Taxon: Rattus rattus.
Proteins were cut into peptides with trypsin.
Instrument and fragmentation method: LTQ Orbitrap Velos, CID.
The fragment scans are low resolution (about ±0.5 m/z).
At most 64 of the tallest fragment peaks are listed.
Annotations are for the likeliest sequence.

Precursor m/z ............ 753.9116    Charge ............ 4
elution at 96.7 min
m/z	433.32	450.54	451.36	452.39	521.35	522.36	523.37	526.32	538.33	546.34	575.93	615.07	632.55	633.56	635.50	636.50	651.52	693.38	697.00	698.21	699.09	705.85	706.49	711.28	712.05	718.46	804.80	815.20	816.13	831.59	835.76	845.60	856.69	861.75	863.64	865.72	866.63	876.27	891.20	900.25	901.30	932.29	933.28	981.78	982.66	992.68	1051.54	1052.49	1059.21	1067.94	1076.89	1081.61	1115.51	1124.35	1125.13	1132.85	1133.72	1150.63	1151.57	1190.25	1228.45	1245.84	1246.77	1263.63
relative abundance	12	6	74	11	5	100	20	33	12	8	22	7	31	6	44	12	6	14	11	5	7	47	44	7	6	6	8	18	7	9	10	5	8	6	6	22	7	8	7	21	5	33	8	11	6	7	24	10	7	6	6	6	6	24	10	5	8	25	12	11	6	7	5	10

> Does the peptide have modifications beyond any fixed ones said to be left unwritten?
Yes. Modification entry: an iTRAQ 8-plex tag on the N-terminus, oxidation on M3, oxidation on M9 and an iTRAQ 8-plex tag on K21.

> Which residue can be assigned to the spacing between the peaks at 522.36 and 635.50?
A difference of 113.14 is observed; it matches leucine or isoleucine (L/I), residue mass 113.08.

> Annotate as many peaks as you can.
y1 = 451.36; y2 = 522.36; y3 = 635.50; y5 = 861.75; y14(2+) = 932.29; y15(2+) = 981.78; b1 = 433.32; b2 = 546.34; b3 = 693.38; b6 = 1051.54; b6(2+) = 526.32; b7 = 1150.63; b7(2+) = 575.93; b8 = 1263.63; b8(2+) = 632.55; b9(2+) = 705.85; b11(2+) = 815.20; b12(2+) = 865.72; b13-H2O(2+) = 900.25; b17-H2O(2+) = 1124.35; y1 13C = 452.39; y2 13C = 523.37; y3 13C = 636.50; b6 13C = 1052.49; b7 13C = 1151.57

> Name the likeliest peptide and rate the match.
#1 [+304.2054]-QLM[+15.9949]DNEVLM[+15.9949]AFTSYATIILAK[+304.2054]	high, 99%